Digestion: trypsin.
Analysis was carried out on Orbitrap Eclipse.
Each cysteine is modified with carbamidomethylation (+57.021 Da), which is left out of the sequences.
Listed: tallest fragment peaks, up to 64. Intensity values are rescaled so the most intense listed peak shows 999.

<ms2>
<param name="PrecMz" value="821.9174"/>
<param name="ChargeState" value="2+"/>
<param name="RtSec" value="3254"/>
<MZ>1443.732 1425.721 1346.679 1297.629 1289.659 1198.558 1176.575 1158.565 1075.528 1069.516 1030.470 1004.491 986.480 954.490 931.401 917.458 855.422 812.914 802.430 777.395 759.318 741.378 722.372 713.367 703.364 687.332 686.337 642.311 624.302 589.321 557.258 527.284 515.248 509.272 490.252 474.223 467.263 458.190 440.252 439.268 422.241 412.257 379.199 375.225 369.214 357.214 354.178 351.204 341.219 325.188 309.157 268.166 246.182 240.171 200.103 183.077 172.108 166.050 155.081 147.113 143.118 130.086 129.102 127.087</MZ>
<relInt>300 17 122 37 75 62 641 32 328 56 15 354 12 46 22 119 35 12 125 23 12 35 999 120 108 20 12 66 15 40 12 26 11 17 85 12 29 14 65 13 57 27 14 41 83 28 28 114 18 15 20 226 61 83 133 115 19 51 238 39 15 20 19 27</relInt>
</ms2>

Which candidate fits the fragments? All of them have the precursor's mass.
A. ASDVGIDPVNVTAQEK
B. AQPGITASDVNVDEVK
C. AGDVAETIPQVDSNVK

B, peptide AQPGITASDVNVDEVK. Count of matched b and y ions: 1 for A, 18 for B and 2 for C.

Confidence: confident
What each peak is: 147.113 y1 | 246.182 y2 | 375.225 y3 | 490.252 y4 | 589.321 y5 | 703.364 y6 | 802.430 y7 | 917.458 y8 | 1004.491 y9 | 1075.528 y10 | 1176.575 y11 | 1289.659 y12 | 1346.679 y13 | 1443.732 y14 | 722.372 y14^2+ | 200.103 b2 | 354.178 b4 | 467.263 b5 | 129.102 y1-18 | 130.086 y1-17 | 357.214 y3-18 | 686.337 y6-17 | 986.480 y9-18 | 1158.565 y11-18 | 1425.721 y14-18 | 713.367 y14-18^2+ | 777.395 y15-18^2+ | 183.077 b2-17 | 172.108 a2 | 439.268 a5 | 812.914 prec-18^2+ | 127.087 internal PG-28 | 155.081 internal PG | 268.166 internal PGI | 369.214 internal PGIT | 440.252 internal PGITA | 458.190 internal NVDE | 527.284 internal PGITAS